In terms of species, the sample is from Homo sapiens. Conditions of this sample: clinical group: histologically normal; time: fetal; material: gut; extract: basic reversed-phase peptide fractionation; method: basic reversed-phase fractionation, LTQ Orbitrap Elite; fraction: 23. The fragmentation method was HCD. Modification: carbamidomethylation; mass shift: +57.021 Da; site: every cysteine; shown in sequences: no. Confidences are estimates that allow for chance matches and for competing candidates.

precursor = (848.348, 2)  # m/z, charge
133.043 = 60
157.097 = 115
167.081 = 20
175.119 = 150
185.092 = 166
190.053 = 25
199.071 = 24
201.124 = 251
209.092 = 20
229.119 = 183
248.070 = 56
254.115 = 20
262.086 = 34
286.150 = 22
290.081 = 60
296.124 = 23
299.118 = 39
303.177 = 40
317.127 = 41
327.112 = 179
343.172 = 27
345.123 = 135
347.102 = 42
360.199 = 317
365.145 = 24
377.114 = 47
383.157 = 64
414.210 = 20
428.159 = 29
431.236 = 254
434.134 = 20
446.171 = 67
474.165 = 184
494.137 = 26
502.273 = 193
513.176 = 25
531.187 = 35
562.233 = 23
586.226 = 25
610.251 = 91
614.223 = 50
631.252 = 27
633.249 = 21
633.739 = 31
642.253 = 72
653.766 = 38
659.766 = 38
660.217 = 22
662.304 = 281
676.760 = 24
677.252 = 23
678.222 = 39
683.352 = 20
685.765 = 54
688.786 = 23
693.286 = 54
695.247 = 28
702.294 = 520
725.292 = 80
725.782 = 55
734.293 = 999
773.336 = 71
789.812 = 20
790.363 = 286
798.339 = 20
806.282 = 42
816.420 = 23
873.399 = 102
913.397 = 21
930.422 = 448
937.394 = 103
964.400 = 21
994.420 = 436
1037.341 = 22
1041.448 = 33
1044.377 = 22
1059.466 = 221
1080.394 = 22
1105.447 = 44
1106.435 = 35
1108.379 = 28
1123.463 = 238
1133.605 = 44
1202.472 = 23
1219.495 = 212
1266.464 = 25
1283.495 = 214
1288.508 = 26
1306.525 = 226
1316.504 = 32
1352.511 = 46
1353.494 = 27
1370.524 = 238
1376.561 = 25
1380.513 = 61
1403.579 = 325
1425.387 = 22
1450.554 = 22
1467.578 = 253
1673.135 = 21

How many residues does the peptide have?
Its length is 15 residues.

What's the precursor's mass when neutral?
By the relation M = (m/z − 1.00728) × 2, M is 1694.681 Da.

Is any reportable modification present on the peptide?
Yes (oxidation on M8).

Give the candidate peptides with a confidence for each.
VEPSCEGM[Oxidation]QCAAGQR, probability 99%

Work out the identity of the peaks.
y13++ 734.293
y13-CH4SO++ 702.294
y9-CH4SO+ 930.422
y9+ 994.420
y13-CH4SO+ 1403.579
y3+ 360.199
y7+ 790.363
y6+ 662.304
y4+ 431.236
y13+ 1467.578
a2+ 201.124
y10+ 1123.463
y12+ 1370.524
y12-CH4SO+ 1306.525
y10-CH4SO+ 1059.466
y11+ 1283.495
y11-CH4SO+ 1219.495
y5+ 502.273
int(EPSC) 474.165
b2+ 229.119
int(PSC-H2O) 327.112
int(PS) 185.092
y1+ 175.119
int(PSC) 345.123
int(PS-CO) 157.097
y8+ 937.394
y8-CH4SO+ 873.399
y11-CH4SO++ 610.251
y13-H2O++ 725.292
y11++ 642.253
y7-NH3+ 773.336
imm. C(cam) 133.043
int(CE) 290.081
int(SC) 248.070
y13-NH3++ 725.782
y12++ 685.765
int(SCE) 377.114
y12-H2O+ 1352.511
y10-H2O+ 1105.447
int(CEG) 347.102
y2+ 303.177
int(PSCEGM[Oxidation]) 678.222
y12-CH4SO++ 653.766
y10-NH3+ 1106.435
int(PSCEG) 531.187
int(CE-CO) 262.086
y11-NH3++ 633.739
y12-NH3+ 1353.494
y3-NH3+ 343.172
int(CEGM[Oxidation]) 494.137
y11-NH3+ 1266.464
y12-H2O++ 676.760
y10++ 562.233
y12-NH3++ 677.252
y2-NH3+ 286.150
y13-NH3+ 1450.554
y11-H2O++ 633.249
y4-NH3+ 414.210
int(SCEG) 434.134
int(PS-H2O) 167.081
y14-H2O++ 789.812

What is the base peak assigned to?
Ion y13++ is the peak at m/z 734.293: the last 13 residues (PSCEGMQCAAGQR), charge 2+.

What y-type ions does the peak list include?
y1, y2, y3, y4, y5, y6, y7, y8, y9, y10, y11, y12 and y13.

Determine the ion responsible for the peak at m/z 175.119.
The peak at m/z 175.119 belongs to y1+, i.e. the last residue (R), charge 1+.